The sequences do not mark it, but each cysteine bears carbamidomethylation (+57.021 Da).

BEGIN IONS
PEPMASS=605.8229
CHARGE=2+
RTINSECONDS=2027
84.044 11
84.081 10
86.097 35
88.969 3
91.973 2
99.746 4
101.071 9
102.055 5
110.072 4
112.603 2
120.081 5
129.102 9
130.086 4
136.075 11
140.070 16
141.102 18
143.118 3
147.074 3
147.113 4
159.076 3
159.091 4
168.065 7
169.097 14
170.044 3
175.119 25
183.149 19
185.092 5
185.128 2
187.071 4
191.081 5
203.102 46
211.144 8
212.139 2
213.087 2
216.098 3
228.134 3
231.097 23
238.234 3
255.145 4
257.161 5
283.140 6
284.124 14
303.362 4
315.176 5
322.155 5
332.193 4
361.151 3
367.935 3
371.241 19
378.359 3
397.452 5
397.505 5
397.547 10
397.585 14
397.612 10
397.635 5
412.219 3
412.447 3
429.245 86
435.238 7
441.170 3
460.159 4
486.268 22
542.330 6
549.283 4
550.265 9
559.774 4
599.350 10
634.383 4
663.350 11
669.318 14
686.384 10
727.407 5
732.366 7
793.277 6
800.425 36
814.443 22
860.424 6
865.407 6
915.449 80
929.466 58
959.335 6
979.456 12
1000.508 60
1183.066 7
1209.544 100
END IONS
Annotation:
- 147.11: y1 +K
- 332.19: y3 +GQ
- 429.25: y4 +P
- 542.33: y5 +L
- 727.41: y7 +AN
- 814.44: y8 +S
- 929.47: y9 +D
- 1000.51: y10 +A
- 549.28: y11++ +P
- 211.14: b2 +LP
- 669.32: b7
- 129.10: y1-H2O
- 130.09: y1-NH3
- 257.16: y2-H2O
- 412.22: y4-NH3
- 183.15: a2
- 283.14: int. PGQ
- 284.12: int. PAD
- 84.04: Imm-Q-NH3
- 84.08: Imm-K-NH3
- 86.10: Imm-L/I
- 101.07: Imm-Q
Candidates, best first:
#1 LPADSANLPGQK [99%]
Modifications: none
Elemental formula: C52H87N15O18
Calculated mass: 1209.6354 Da
Precursor error: -3.4 ppm
Matched intensity: 37%
Protein: Polypeptide N-acetylgalactosaminyltransferase (A0A3Q0KBU6)
Residues: 42-53
Protein's organism: Schistosoma mansoni
Order not shown by the fragments: A6-N7, G10-Q11
Looks chimeric with: TEDNSLDLM(+15.99)R [z=2] - y1 175.12, b2 231.10, y2 322.16, y3 435.24, y4 550.27, y5 663.35, y8 979.46

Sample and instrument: Material from Schistosoma mansoni was analysed. Sample conditions: material: esophageal fragment of adult worm; time: adult, 45 days after mouse infection. The digestion used trypsin. The mass spectrometer was Q Exactive HF.